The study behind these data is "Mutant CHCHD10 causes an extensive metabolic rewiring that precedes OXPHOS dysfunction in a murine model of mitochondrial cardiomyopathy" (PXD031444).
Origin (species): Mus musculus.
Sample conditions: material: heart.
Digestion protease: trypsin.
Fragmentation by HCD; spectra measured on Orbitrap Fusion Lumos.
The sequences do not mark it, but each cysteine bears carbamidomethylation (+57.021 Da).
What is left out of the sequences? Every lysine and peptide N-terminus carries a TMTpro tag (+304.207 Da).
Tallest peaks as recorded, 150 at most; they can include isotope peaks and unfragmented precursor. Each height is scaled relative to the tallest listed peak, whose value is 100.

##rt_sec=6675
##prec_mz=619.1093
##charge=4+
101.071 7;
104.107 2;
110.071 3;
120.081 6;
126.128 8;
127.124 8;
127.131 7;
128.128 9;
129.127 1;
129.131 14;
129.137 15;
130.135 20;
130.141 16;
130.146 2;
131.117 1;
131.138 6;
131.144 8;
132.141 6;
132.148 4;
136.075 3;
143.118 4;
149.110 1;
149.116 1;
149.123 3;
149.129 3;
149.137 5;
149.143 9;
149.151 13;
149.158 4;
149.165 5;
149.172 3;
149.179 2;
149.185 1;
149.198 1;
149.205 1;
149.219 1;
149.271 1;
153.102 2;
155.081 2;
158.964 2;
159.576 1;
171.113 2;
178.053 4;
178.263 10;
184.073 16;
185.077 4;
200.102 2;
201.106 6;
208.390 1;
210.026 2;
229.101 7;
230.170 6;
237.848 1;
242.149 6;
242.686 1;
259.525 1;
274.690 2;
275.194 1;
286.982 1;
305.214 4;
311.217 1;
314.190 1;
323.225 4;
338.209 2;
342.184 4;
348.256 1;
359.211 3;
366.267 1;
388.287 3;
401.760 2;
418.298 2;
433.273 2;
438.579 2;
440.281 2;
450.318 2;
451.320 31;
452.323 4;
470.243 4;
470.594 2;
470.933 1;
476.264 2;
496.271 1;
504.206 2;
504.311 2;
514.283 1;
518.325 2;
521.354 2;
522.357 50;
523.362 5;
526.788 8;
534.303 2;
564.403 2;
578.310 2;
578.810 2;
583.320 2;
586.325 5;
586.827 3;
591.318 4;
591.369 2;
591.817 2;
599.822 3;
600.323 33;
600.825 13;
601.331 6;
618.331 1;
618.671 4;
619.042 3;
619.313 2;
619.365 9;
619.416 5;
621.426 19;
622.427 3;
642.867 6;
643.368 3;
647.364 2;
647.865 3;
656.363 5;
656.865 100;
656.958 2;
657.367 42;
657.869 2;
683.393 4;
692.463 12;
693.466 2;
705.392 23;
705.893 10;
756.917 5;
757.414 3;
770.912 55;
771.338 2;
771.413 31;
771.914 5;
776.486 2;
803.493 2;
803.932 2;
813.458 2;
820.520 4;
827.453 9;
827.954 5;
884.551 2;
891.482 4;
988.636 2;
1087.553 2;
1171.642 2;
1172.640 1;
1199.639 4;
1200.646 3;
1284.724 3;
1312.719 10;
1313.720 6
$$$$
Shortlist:
#1 RVDFETFLPMLQAVAK	firm
Chemical formula: C102[13C]14H187N23[15N]4O29S | Calculated mass: 2472.4060 Da | Mass error: +0.9 ppm | Cleavages seen: 12 of 15 | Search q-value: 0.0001 | Source protein: Myosin light chain 6B (Myl6b, Q8CI43) | Taxon: Mus musculus | Precursor neutral mass: 2472.408 Da | Stretches of unproven order: R1-D3, F4-E5
Interpreted peaks:
y1: 451.32
y2: 522.36
y3: 621.43
y3++: 311.22
y4: 692.46
y5: 820.52
b3++: 338.21
b5++: 476.26
b6++: 526.79
b7: 1199.64
b7++: 600.32
b8: 1312.72
b8++: 656.87
b9++: 705.39
b10++: 770.91
b11++: 827.45
b12++: 891.48
y5-NH3: 803.49
b7-H2O++: 591.32
b8-H2O++: 647.87
a7: 1171.64
a8: 1284.72
internal-AV-CO: 143.12
internal-AV: 171.11
internal-QA: 200.10
internal-PM-CO: 201.11
internal-PM: 229.10
internal-LQ: 242.15
internal-LPM: 342.18
internal-PMLQ: 470.24
imm. Q: 101.07
imm. F: 120.08
cleaved tag: 305.21
reporter: 126.13
reporter: 127.12
reporter: 127.13
reporter: 128.13
reporter: 129.13
reporter: 129.13
reporter: 129.14
reporter: 130.14
reporter: 130.14
reporter: 130.15
reporter: 131.14
reporter: 131.14
reporter: 132.14
reporter: 132.15
y1 M+1: 452.32
y2 M+1: 523.36
b7-H2O++ M+1: 591.82
b7++ M+1: 600.83
b7++ M+2: 601.33
y3 M+1: 622.43
b8++ M+1: 657.37
b8++ M+2: 657.87
y4 M+1: 693.47
b9++ M+1: 705.89
b10++ M+1: 771.41
b10++ M+2: 771.91
b11++ M+1: 827.95
a7 M+1: 1172.64
b7 M+1: 1200.65
b8 M+1: 1313.72